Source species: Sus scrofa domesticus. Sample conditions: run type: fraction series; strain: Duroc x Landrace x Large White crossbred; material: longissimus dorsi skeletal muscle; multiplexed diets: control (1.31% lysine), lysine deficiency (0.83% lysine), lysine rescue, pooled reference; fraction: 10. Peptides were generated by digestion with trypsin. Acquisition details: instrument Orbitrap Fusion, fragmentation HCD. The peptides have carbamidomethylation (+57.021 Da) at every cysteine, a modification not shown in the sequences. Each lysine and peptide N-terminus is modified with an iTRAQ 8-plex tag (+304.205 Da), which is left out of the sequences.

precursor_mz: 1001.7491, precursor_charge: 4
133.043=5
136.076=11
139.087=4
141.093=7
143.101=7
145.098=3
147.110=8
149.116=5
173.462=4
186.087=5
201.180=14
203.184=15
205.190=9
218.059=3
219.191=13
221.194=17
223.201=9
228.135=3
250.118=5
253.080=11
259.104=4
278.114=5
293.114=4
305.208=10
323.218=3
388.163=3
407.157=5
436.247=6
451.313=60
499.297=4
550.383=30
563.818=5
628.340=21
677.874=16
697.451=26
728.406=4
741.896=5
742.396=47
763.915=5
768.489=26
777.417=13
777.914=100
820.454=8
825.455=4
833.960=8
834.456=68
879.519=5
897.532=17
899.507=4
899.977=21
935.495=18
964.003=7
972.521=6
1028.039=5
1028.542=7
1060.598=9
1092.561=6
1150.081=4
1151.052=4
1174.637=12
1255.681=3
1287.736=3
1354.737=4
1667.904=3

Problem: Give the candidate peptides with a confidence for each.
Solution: MKEEEVEALMAGQEDSNGCINYEAFVK, 99%

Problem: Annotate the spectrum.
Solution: 777.91 = b8^2+; 834.46 = b9^2+; 451.31 = y1; 742.40 = b7^2+; 550.38 = y2; 768.49 = y4; 697.45 = y3; 899.98 = b10^2+; 628.34 = b5^2+; 935.50 = b11^2+; 897.53 = y5; 677.87 = b6^2+; 1174.64 = y7; 136.08 = imm(Y); 1060.60 = y6; 1028.54 = b13^2+ isotope; 964.00 = b12^2+; 1092.56 = b14^2+; 436.25 = b1; 563.82 = b4^2+; 186.09 = int. GQ; 278.11 = int. NY; 1028.04 = b13^2+; 407.16 = int. NYE; 250.12 = int. NY-CO; 133.04 = imm(C(cam)); 879.52 = y5-H2O; 1150.08 = b15^2+; 293.11 = int. YE; 499.30 = b3^2+; 1354.74 = b6; 825.46 = b9-H2O^2+; 259.10 = int. SNG; 1287.74 = y8; 228.14 = int. IN; 218.06 = int. GC; 1255.68 = b5; 388.16 = int. CIN; 1667.90 = b9

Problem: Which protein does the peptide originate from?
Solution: Myosin light chain 1/3, skeletal muscle isoform (A0A4X1UWV2), residues 286 to 312 (other genes whose proteins hold it: 15).